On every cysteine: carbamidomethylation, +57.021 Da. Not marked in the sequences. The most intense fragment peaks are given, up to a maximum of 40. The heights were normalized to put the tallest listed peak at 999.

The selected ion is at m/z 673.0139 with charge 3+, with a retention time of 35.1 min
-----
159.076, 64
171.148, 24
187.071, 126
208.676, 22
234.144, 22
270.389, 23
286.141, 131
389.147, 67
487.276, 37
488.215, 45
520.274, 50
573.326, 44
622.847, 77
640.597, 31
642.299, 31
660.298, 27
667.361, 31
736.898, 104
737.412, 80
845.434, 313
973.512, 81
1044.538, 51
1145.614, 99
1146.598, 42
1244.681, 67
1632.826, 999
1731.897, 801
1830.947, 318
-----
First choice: GEVVCEVVTAKPLDASQSK, probability 99%
Modifications: only the fixed ones; Molecular formula: C85H145N23O31S; Monoisotopic mass: 2016.0198 Da; Backbone bonds with an ion: 10 of 18
What each peak is:
-----
159.076, 64 <a2>
171.148, 24 <unknown>
187.071, 126 <b2>
208.676, 22 <unknown>
234.144, 22 <y2>
270.389, 23 <unknown>
286.141, 131 <b3>
389.147, 67 <int(VCE)>
487.276, 37 <y9(2+)>
488.215, 45 <int(EVVC)>
520.274, 50 <y5>
573.326, 44 <unknown>
622.847, 77 <y12(2+)>
640.597, 31 <unknown>
642.299, 31 <unknown>
660.298, 27 <unknown>
667.361, 31 <unknown>
736.898, 104 <y14(2+)>
737.412, 80 <unknown>
845.434, 313 <y8>
973.512, 81 <y9>
1044.538, 51 <unknown>
1145.614, 99 <y11>
1146.598, 42 <unknown>
1244.681, 67 <y12>
1632.826, 999 <y15>
1731.897, 801 <y16>
1830.947, 318 <y17>
-----

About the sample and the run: Species sampled: Drosophila melanogaster. Experimental condition: strain: S2 cells; material: nuclear extract; extract: immunoprecipitation eluate. Proteins were cut into peptides with trypsin. The measurements were made on Orbitrap Fusion Lumos.